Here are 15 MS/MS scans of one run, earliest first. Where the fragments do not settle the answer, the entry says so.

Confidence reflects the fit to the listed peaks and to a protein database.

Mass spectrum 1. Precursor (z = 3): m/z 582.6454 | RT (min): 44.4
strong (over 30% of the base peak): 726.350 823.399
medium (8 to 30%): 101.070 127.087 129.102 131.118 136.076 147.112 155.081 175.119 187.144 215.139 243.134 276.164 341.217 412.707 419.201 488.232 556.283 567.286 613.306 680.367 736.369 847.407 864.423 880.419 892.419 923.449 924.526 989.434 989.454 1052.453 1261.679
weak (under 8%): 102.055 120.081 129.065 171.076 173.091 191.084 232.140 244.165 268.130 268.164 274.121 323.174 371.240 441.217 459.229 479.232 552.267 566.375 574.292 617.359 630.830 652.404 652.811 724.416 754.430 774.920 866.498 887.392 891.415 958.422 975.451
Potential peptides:
1. AGATGKPGLLGPP[+15.9949]GPP[+15.9949]GGGR (confidence 75%)
Observed mass: 1744.914 Da
Explained peaks:
ion	m/z
a2	101.070
b2	129.065
y1	175.119
y2	232.140
GPP[+15.9949] internal	268.130
PGL internal	268.164
GLLG internal	341.217
y5	459.229
y6	556.283
y7	613.306
y14 2+	630.830
y8	726.350
y9	823.399
b10	866.498
y10	880.419

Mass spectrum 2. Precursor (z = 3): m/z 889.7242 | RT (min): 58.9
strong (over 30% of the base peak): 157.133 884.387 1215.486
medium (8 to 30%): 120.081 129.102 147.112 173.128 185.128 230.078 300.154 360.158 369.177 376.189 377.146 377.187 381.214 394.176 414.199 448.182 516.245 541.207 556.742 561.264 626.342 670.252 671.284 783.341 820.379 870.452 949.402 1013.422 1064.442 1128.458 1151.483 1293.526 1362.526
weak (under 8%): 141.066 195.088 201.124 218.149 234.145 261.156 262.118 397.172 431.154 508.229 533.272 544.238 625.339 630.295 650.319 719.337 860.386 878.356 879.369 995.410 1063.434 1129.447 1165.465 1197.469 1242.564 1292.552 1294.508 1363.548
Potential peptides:
1. GHLDNISNNM[+15.9949]FIGATN[+0.9840]AENNEMNK as its M+2 isotope (confidence 85%)
Cleavages seen: 11 of 23
Observed mass: 2666.151 Da (M+2 peak)
Explained peaks:
ion	m/z
imm(F)	120.081
y1-H2O	129.102
y1	147.112
b2	195.088
y2	261.156
b7 2+	369.177
b10 2+	556.742
b6	650.319
b7-H2O	719.337
y7	878.356
y8	949.402
y9	1064.442
b21-H2O 2+	1128.458
y10	1165.465
y12	1293.526

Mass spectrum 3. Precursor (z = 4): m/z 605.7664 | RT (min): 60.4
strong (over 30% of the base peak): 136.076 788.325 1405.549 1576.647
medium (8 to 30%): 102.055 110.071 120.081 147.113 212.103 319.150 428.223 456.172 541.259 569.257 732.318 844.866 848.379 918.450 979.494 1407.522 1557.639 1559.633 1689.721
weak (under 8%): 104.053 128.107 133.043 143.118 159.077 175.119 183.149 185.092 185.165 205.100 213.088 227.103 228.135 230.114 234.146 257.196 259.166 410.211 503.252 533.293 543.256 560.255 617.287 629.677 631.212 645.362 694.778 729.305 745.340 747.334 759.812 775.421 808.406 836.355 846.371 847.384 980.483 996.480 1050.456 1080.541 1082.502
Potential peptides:
1. DPEGGIYLGLC[+57.0215]RPC[+57.0215]EC[+57.0215]N[+0.9840]GHSK (confidence 98%)
Cleavages seen: 11 of 20
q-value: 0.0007
Observed mass: 2419.036 Da
Explained peaks:
ion	m/z
imm(E)	102.055
imm(H)	110.071
imm(C(cam))	133.043
imm(Y)	136.076
y1	147.113
a2	185.092
b2	213.088
PE internal	227.103
GGI internal	228.135
y2	234.146
y4-H2O	410.211
y4	428.223
b5	456.172
a6	541.259
y5	543.256
b6	569.257
b7	732.318
y12 2+	759.812
y13 2+	788.325
y14-NH3 2+	836.355
y14 2+	844.866
y11	1405.549
y13-H2O	1557.639

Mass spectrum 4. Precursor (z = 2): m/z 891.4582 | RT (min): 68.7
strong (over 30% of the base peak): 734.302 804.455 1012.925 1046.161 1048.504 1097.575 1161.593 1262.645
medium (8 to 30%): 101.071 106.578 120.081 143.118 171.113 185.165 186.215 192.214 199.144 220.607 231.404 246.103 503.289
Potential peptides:
1. VASGGFTLDETTVNLTR as its M+1 isotope (confidence 90%)
Cleavages seen: 6 of 16
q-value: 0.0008
Observed mass: 1780.902 Da (M+1 peak)
Explained peaks:
ion	m/z
imm(F)	120.081
a2	143.118
b2	171.113
y4	503.289
y7	804.455
y9	1048.504
y10	1161.593
y11	1262.645

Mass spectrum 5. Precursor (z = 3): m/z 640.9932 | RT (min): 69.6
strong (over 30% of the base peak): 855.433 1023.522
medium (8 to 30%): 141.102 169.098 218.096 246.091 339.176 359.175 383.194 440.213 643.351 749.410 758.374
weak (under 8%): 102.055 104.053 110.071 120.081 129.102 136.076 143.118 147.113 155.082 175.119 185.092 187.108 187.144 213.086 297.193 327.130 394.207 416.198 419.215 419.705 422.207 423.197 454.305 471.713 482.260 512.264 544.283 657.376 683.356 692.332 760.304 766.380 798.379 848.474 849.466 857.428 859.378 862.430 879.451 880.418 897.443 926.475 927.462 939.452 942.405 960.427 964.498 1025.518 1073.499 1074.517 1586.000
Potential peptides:
1. NMIGPGIDVPAPDVNTGPR as its M+1 isotope (confidence 99%)
Cleavages seen: 12 of 18
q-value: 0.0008
Observed mass: 1919.958 Da (M+1 peak)
Explained peaks:
ion	m/z
imm(M)	104.053
PA-CO internal	141.102
GP internal	155.082
PA internal	169.098
y1	175.119
PD-CO internal	185.092
PD internal	213.086
a2	218.096
b2	246.091
b3	359.175
PGID internal	383.194
b4	416.198
y8-H2O 2+	419.215
y8-NH3 2+	419.705
PGIDV internal	482.260
y10 2+	512.264
y5	544.283
y6	643.351
b7	683.356
y7	758.374
b8	798.379
y8	855.433
b9-NH3	880.418
b9	897.443
y9	926.475
y10	1023.522

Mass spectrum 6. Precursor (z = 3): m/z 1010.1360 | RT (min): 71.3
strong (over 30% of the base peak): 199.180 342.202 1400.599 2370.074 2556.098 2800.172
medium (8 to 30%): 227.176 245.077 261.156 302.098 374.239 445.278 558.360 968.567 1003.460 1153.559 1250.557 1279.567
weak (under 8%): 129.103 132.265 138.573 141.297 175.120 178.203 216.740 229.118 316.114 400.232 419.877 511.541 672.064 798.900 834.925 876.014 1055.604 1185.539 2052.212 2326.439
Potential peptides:
1. LLDEGEGEEEEEAHQEM[+15.9949]SPEALLALGGK as its M+2 isotope (confidence 90%)
Cleavages seen: 11 of 27
Observed mass: 3027.386 Da (M+2 peak)
Explained peaks:
ion	m/z
y1-H2O	129.103
a2	199.180
b2	227.176
LD internal	229.118
DE internal	245.077
y3	261.156
DEG internal	302.098
EGE internal	316.114
b3	342.202
y4	374.239
y5	445.278
y6	558.360
y15 2+	798.900
y10	968.567
parent-H2O 3+	1003.460
y11	1055.604
y22 2+	1185.539
y26 2+	1400.599
y22	2370.074
y24	2556.098
y26	2800.172

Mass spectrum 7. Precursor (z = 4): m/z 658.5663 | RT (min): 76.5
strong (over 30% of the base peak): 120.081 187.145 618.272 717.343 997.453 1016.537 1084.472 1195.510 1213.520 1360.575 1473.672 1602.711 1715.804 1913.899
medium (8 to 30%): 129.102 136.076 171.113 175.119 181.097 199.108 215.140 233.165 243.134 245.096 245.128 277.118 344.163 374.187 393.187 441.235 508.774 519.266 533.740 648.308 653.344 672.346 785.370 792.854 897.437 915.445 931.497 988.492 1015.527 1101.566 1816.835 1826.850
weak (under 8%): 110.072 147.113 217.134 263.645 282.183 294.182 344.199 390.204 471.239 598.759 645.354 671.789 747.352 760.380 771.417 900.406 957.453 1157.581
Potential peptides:
1. KNMPM[+15.9949]VPTLELFESPDHEGWTR as its M+1 isotope (confidence 90%)
2. KNMP[+15.9949]MVPTLELFESPDHEGWTR as its M+1 isotope (confidence 5%)
Cleavages seen: 17 of 21
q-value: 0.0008
Observed mass: 2630.236 Da (M+1 peak)
Explained peaks, taking the likeliest candidate:
ion	m/z
imm(H)	110.072
imm(F)	120.081
PT-CO internal	171.113
y1	175.119
PT-H2O internal	181.097
TL-CO internal	187.145
PT internal	199.108
TL internal	215.140
LE internal	243.134
PM[+15.9949] internal	245.096
FE internal	277.118
PM[+15.9949]V internal	344.163
b3	374.187
ELF internal	390.204
y6 2+	393.187
PTLE internal	441.235
b4	471.239
y4	519.266
y9-H2O 2+	533.740
y10-NH3 2+	598.759
b5	618.272
y5	648.308
b6-CH4SO	653.344
y11-H2O 2+	671.789
b6	717.343
y6	785.370
y13-H2O 2+	792.854
b8-H2O	897.437
y7	900.406
b8	915.445
y16 2+	957.453
y8	997.453
y9	1084.472
b10	1157.581
y10-H2O	1195.510
y10	1213.520
y11	1360.575
y12	1473.672
y13	1602.711
y14	1715.804
y15	1816.835
y16	1913.899

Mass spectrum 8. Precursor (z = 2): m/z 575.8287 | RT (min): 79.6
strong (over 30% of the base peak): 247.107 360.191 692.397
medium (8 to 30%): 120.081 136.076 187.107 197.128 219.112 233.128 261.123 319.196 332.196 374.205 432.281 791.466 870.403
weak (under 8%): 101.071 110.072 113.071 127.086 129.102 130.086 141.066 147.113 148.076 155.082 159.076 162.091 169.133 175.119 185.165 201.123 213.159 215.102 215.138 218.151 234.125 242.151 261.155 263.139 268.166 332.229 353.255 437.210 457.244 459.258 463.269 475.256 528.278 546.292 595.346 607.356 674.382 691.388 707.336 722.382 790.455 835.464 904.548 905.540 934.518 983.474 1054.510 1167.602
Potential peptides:
1. [+26.0157]-YGLVPYLTAK (confidence 90%)
Cleavages seen: 8 of 9
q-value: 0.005
Observed mass: 1149.643 Da
Explained peaks:
ion	m/z
y1-H2O	129.102
y1-NH3	130.086
imm(Y)	136.076
y1	147.113
a1	162.091
VP-CO internal	169.133
LV-CO internal	185.165
VP internal	197.128
y2-NH3	201.123
LV internal	213.159
LT internal	215.138
y2	218.151
a2	219.112
PY-CO internal	233.128
b2	247.107
PY internal	261.123
y3	319.196
a3	332.196
b3	360.191
PYL internal	374.205
y4	432.281
b4	459.258
PYLT internal	475.256
PYLTA internal	546.292
y5	595.346
y6-H2O	674.382
y6	692.397
y7	791.466
y8	904.548

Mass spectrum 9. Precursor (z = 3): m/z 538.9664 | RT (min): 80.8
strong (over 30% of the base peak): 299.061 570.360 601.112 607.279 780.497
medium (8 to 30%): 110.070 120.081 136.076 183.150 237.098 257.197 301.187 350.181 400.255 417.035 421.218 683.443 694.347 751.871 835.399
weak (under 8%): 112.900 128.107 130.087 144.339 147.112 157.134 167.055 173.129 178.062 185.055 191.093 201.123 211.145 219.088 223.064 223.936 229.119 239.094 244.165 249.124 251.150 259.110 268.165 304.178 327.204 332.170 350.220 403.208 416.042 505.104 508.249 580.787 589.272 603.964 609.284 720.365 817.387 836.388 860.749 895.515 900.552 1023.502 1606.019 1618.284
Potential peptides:
1. [+42.0106]-GHLAADLDPLGIVGPK (confidence 80%)
Observed mass: 1613.877 Da
Explained peaks:
ion	m/z
imm(H)	110.070
y1-NH3	130.087
y1	147.112
PL-CO internal	183.150
DL-CO internal	201.123
PL internal	211.145
b2-H2O	219.088
DL internal	229.119
b2	237.098
y2	244.165
HL internal	251.150
PLG internal	268.165
y3	301.187
GIVG internal	327.204
b3-H2O	332.170
b3	350.181
y4	400.255
b4-H2O	403.208
b4	421.218
y6	570.360
b6-H2O	589.272
b6	607.279
y7	683.443
b7	720.365
y8	780.497
b8-H2O	817.387
b8	835.399
y9	895.515

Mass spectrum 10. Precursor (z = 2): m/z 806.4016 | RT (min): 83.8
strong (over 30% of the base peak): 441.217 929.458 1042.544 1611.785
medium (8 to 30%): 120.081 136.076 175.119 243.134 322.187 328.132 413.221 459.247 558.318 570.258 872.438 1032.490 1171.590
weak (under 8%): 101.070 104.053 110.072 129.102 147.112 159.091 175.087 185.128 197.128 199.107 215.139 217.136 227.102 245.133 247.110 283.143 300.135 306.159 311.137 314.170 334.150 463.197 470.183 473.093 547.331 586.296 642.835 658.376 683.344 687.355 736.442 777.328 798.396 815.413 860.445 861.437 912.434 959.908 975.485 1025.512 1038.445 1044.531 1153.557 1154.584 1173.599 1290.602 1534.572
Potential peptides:
1. C[+39.9949]LALEIGGQEVHFR (confidence 70%)
Observed mass: 1610.789 Da
Explained peaks:
ion	m/z
imm(Q)	101.070
imm(H)	110.072
imm(F)	120.081
y1	175.119
LA internal	185.128
LE-CO internal	215.139
LE internal	243.134
a3	300.135
ALE internal	314.170
y2	322.187
b3	328.132
a4	413.221
b4	441.217
y3	459.247
y4	558.318
b5	570.258
y10 2+	586.296
y11 2+	642.835
b6	683.344
y5	687.355
y6-NH3	798.396
y6	815.413
y7	872.438
y8-NH3	912.434
y8	929.458
y9-NH3	1025.512
y9	1042.544
b11	1153.557
y10	1171.590
parent	1611.785

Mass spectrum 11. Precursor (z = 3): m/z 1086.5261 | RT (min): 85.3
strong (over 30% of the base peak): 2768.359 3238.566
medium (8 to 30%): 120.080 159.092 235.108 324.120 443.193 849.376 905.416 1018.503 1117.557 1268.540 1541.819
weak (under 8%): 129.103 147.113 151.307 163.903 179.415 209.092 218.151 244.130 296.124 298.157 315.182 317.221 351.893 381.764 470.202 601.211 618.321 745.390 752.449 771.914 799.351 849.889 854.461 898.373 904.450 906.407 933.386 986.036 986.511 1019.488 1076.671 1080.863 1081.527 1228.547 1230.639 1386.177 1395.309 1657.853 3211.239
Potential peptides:
1. QPDFPGDESDVVWKDPTLLVIC[+57.0215]QNADVAK as its M+1 isotope (confidence 80%)
Observed mass: 3256.556 Da (M+1 peak)
Explained peaks:
ion	m/z
imm(F)	120.080
y1-H2O	129.103
y1	147.113
imm(W)	159.092
b2-NH3	209.092
y2	218.151
y3	317.221
b3-NH3	324.120
b4-H2O	470.202
PGDESD internal	601.211
y7	745.390
b15-H2O 2+	849.376
y8	905.416
y17 2+	986.036
y9	1018.503
y10	1117.557
y11	1230.639
b12-H2O	1268.540
y14	1541.819

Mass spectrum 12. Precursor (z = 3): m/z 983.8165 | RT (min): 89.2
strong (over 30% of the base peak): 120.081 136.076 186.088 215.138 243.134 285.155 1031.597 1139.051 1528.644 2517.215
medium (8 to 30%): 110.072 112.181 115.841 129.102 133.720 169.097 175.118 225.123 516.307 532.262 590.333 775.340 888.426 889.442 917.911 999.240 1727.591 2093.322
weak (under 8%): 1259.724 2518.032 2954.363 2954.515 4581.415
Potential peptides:
1. ANVFGALTDLKQDFFEQHIQN[+0.9840]GNWR (confidence 90%)
Cleavages seen: 8 of 24
Observed mass: 2948.428 Da
Explained peaks:
ion	m/z
imm(H)	110.072
imm(F)	120.081
y1	175.118
b2	186.088
LT internal	215.138
b3	285.155
y4	532.262
y6	775.340
y7	888.426
b9	889.442
y18 2+	1139.051

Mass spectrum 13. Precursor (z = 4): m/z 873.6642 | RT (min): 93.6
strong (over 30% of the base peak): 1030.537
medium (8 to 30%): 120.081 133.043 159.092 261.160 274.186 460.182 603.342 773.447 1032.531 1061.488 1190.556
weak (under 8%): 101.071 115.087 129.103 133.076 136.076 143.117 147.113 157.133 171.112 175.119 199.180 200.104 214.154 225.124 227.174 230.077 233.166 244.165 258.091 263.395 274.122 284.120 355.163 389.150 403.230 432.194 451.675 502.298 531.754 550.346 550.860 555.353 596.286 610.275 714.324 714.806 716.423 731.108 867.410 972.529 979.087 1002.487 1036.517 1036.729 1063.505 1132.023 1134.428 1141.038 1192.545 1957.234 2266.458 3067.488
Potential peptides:
1. LC[+57.0215]DAPANC[+57.0215]MTPTIVAQAAVDSLC[+57.0215]PC[+57.0215]GITVEVR as its M+2 isotope (confidence 85%)
Cleavages seen: 13 of 31
Observed mass: 3490.628 Da (M+2 peak)
Explained peaks:
ion	m/z
imm(Q)	101.071
imm(C(cam))	133.043
VA-CO internal	143.117
VA internal	171.112
y1	175.119
AQ internal	200.104
C[+57.0215]P internal	258.091
b2	274.122
y2	274.186
DAPA internal	355.163
b3	389.150
y3	403.230
b4	460.182
y4	502.298
y5	603.342
b6-H2O	610.275
y6	716.423
y7	773.447
y9	1030.537
b10	1134.428
y10	1190.556

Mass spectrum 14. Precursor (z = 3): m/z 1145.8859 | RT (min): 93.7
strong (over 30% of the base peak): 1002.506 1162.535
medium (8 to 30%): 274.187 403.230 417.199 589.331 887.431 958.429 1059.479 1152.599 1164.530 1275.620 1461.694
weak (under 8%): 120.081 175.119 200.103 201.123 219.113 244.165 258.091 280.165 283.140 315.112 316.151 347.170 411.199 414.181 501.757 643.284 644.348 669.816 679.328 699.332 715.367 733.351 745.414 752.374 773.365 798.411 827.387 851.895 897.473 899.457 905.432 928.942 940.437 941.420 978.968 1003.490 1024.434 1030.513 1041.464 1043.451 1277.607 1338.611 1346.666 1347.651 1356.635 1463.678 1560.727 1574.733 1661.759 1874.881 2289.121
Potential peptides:
1. LSDTPANQMTPSIFAQATVDALC[+57.0215]PC[+57.0215]GVSVEVR as its M+1 isotope (confidence 99%)
Cleavages seen: 19 of 31
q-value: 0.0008
Observed mass: 3434.636 Da (M+1 peak)
Explained peaks:
ion	m/z
imm(F)	120.081
y1	175.119
AQ internal	200.103
b2	201.123
FA internal	219.113
C[+57.0215]P internal	258.091
y2	274.187
PAN internal	283.140
PC[+57.0215]G internal	315.112
b3	316.151
FAQ internal	347.170
y3	403.230
PANQ internal	411.199
PC[+57.0215]GV internal	414.181
b4	417.199
y9 2+	501.757
y5	589.331
PANQMT internal	643.284
b7	699.332
y7	745.414
b8	827.387
y8-H2O	887.431
b9	958.429
y9	1002.506
b10-H2O	1041.464
b10	1059.479
y10	1162.535
y11	1275.620
y12	1346.666
b13	1356.635
y13	1461.694
b18	1874.881

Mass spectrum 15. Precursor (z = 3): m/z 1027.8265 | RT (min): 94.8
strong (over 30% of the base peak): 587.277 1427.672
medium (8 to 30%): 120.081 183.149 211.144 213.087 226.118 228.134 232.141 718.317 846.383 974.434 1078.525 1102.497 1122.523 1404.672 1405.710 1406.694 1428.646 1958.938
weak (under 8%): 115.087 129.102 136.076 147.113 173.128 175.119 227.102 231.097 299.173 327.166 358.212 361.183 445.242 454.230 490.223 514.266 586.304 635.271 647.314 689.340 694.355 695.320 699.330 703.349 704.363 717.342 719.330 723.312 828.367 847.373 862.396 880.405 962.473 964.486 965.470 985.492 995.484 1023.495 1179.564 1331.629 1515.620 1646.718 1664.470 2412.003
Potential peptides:
1. VQATWMYLEPIFSSPDIQQQMPEEGR as its M+1 isotope (confidence 99%)
Cleavages seen: 16 of 25
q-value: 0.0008
Observed mass: 3080.458 Da (M+1 peak)
Explained peaks:
ion	m/z
imm(F)	120.081
imm(Y)	136.076
y1	175.119
PI-CO internal	183.149
PI internal	211.144
PD internal	213.087
EP internal	227.102
b2	228.134
y2	232.141
b3	299.173
PIF internal	358.212
y3	361.183
PIFS internal	445.242
PDIQ internal	454.230
y4	490.223
b5	586.304
y5	587.277
a6	689.340
b6-H2O	699.330
b6	717.342
y6	718.317
y7-H2O	828.367
y7	846.383
b7-H2O	862.396
b7	880.405
y8	974.434
y9	1102.497
b9	1122.523
y12	1427.672
y17	1958.938

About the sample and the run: Sample organism: Drosophila melanogaster. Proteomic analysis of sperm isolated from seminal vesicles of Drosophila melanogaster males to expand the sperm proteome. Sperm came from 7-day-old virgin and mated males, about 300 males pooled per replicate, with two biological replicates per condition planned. Protease for the digest: trypsin. Run on Q Exactive.